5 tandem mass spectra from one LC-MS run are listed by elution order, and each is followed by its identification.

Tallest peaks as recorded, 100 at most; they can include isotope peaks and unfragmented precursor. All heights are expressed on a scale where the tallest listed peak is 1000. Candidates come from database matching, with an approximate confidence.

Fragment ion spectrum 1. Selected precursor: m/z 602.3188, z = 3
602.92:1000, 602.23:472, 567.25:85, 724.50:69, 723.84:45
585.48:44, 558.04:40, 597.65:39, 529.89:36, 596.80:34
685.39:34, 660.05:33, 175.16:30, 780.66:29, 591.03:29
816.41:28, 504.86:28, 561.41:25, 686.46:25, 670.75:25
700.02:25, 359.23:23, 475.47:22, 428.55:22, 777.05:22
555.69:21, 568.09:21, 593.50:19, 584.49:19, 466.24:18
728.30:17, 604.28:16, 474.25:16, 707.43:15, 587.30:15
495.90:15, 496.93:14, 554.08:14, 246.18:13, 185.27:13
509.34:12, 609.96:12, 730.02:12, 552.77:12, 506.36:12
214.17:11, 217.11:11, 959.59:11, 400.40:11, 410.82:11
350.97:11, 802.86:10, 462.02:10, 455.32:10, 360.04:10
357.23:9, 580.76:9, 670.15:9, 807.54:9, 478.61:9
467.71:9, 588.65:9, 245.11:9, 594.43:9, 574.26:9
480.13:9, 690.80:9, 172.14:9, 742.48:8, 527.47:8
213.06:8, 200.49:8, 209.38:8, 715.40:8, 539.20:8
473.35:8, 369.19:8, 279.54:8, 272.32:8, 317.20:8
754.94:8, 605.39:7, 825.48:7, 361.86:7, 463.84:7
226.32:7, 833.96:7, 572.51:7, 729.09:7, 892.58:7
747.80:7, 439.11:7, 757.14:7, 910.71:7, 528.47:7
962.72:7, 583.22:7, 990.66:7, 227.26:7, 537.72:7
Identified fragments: 175.16: y1 | 246.18: y2 | 350.97: b3 | 359.23: y3 | 410.82: b8^2 | 474.25: y4 | 537.72: y14^3 | 583.22: y15^3 | 585.48: y10^2 | 670.15: y12^2 | 723.84: b13^2 | 780.66: b14^2 | 816.41: b15^2
Best candidate: GHRDAVALERPEDLAR
Certainty: 0.99
Alternatives: none in contention
Mods: none; Explained intensity: 9%; Backbone bonds with an ion: 10 of 15; Precursor neutral mass: 1803.935 Da; Residues whose order the peaks leave open: A5-V6, A7-L8, E9-E12

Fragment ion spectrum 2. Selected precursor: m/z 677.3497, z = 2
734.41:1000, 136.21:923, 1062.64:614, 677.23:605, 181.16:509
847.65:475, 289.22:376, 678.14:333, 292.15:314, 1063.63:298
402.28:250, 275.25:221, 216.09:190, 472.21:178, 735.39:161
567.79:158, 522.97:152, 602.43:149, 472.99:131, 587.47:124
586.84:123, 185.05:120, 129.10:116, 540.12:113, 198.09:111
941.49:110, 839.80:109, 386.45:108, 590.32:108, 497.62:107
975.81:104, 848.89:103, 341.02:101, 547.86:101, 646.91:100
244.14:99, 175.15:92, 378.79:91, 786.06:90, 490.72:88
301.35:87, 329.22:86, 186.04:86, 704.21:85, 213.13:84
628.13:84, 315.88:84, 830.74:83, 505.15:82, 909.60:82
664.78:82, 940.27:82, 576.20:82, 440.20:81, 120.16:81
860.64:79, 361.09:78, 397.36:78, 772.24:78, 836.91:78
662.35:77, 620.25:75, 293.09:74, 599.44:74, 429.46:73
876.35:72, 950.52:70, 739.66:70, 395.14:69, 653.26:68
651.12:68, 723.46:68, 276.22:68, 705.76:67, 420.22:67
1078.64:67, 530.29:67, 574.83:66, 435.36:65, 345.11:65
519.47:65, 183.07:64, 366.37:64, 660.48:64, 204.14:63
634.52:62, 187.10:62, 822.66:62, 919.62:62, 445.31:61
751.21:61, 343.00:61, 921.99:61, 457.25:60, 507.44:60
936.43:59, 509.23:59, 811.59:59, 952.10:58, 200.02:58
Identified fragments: 120.16: Imm-F | 175.15: y1 | 289.22: y3 | 292.15: b2 | 361.09: b3-H2O | 402.28: y4 | 530.29: y5 | 620.25: b5 | 734.41: y7 | 735.39: y7 iso1 | 847.65: y8 | 1062.64: y10 | 1063.63: y10 iso1
Best candidate: YQSQLGFQIGGR
Certainty: 0.99
Alternatives: none in contention
Mods: none; Explained intensity: 29%; Backbone bonds with an ion: 7 of 11; Precursor neutral mass: 1352.685 Da; Residues whose order the peaks leave open: Y1-Q2, S3-Q4, G6-F7

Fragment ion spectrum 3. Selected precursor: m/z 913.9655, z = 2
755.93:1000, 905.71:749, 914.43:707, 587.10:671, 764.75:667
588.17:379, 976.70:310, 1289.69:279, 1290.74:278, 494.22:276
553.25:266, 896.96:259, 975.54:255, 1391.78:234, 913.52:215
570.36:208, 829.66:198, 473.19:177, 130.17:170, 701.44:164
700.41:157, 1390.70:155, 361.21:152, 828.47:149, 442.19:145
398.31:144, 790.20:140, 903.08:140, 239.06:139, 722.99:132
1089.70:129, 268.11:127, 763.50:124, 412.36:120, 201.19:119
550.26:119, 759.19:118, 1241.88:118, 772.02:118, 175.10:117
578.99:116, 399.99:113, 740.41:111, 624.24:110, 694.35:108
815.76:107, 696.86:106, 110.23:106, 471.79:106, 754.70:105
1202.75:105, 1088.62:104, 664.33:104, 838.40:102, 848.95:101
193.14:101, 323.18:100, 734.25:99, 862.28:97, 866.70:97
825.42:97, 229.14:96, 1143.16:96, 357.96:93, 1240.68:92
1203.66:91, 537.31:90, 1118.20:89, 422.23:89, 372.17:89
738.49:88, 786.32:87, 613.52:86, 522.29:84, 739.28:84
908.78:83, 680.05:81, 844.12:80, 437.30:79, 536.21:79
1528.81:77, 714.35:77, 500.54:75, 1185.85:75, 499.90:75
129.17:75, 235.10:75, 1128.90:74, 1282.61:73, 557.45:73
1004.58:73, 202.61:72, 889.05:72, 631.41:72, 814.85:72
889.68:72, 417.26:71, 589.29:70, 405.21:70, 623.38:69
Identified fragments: 110.23: Imm-H | 175.10: y1 | 361.21: y3 | 437.30: b3 | 473.19: y4-NH3 | 500.54: b8^2 | 700.41: y6 | 764.75: y13^2 | 828.47: y7 | 975.54: y8 | 1088.62: y9 | 1202.75: y10 | 1203.66: y10 iso1 | 1240.68: b10 | 1289.69: y11 | 1290.74: y11 iso1 | 1390.70: y12
Best candidate: LWHTSNLFQIPEGER
Certainty: 0.99
Alternatives: none in contention
Mods: none; Explained intensity: 20%; Backbone bonds with an ion: 11 of 14; Precursor neutral mass: 1825.916 Da; Residues whose order the peaks leave open: L1-W2, P11-E12, G13-E14

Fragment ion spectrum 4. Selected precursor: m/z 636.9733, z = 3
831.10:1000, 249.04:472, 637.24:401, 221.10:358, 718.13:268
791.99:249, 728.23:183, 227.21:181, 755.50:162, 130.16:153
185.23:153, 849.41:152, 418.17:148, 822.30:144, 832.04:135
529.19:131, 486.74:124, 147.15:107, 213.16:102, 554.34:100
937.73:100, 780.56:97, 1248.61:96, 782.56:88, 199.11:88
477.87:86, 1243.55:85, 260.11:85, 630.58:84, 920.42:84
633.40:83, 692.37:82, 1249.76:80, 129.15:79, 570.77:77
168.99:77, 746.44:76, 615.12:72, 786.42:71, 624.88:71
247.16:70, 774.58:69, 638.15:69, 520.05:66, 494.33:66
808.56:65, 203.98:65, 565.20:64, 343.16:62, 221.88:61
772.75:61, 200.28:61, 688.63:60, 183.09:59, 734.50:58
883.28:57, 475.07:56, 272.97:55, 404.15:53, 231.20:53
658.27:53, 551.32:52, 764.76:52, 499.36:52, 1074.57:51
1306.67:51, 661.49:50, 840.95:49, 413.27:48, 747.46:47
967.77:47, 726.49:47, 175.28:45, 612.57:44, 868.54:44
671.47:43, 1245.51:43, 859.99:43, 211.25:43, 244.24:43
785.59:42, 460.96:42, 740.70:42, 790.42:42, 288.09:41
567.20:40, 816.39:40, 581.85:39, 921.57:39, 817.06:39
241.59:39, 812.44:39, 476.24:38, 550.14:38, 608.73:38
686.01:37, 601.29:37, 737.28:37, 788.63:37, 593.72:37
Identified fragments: 130.16: y1-NH3 | 147.15: y1 | 221.10: a2 | 249.04: b2 | 260.11: y2 | 343.16: y3-H2O | 418.17: y4 | 475.07: b4 | 477.87: y8-H2O^2 | 486.74: y8^2 | 551.32: y9^2 | 624.88: y10^2 | 718.13: y11^2 | 746.44: b11^2 | 782.56: y12^2 | 786.42: y7 | 831.10: y13^2 | 1248.61: y10 | 1249.76: y10 iso1
Best candidate: [Gln->pyro-Glu]-QHPEWFEWRPDGTLK
Certainty: 0.99
Alternatives: none in contention
Mods: cyclisation to pyroglutamate on the N-terminus; Explained intensity: 37%; Backbone bonds with an ion: 10 of 14; Precursor neutral mass: 1907.898 Da; Residues whose order the peaks leave open: Q1-H2, R9-D11, G12-T13

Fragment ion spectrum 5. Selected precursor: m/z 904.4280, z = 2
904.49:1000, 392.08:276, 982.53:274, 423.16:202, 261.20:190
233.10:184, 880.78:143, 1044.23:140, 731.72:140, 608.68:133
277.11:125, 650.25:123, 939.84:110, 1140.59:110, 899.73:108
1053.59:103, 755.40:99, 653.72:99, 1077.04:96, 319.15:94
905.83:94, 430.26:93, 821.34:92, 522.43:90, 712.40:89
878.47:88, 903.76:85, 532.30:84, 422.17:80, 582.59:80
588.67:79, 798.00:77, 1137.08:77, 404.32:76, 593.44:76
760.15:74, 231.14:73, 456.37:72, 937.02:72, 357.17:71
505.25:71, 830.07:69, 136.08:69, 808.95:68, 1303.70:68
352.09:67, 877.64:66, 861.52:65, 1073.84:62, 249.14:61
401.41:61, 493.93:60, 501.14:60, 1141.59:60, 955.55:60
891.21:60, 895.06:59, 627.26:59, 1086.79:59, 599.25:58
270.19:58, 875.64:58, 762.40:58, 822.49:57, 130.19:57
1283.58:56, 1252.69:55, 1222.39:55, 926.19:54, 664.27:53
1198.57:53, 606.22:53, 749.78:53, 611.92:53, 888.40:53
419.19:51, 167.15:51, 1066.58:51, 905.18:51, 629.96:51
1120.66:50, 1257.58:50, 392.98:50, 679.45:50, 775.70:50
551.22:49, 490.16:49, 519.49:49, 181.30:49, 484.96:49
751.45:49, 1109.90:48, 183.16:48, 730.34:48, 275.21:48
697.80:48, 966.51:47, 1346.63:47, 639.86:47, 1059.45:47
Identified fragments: 136.08: Imm-Y | 233.10: a2 | 261.20: b2 | 422.17: y3 | 505.25: b4 | 551.22: y4 | 664.27: y5 | 755.40: b6 | 982.53: y8 | 1053.59: y9 | 1140.59: y10 | 1141.59: y10 iso1 | 1303.70: y11
Best candidate: LFMIYSAGNFIEC[Carbamidomethyl]SR
Certainty: 0.99
Alternatives: none in contention
Mods: carbamidomethylation on C13; Explained intensity: 16%; Backbone bonds with an ion: 8 of 14; Precursor neutral mass: 1806.841 Da; Residues whose order the peaks leave open: L1-F2, M3-I4, G8-F10, C13-R15

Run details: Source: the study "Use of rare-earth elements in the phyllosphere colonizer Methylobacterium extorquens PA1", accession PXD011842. Sample source (organism): Methylorubrum extorquens PA1. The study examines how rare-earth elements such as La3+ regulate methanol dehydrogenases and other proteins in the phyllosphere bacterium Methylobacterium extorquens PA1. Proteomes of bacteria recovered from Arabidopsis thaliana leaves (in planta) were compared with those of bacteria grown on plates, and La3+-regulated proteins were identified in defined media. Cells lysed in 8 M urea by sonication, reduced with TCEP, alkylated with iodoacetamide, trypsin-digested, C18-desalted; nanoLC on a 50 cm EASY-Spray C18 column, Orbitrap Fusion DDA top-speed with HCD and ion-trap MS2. The sample: strain: PA1; material: bacterial cells. The digest was prepared with trypsin. The mass spectrometer used was Orbitrap Fusion, with HCD as the fragmentation method. MS2 resolution: low (0.5 m/z tolerance).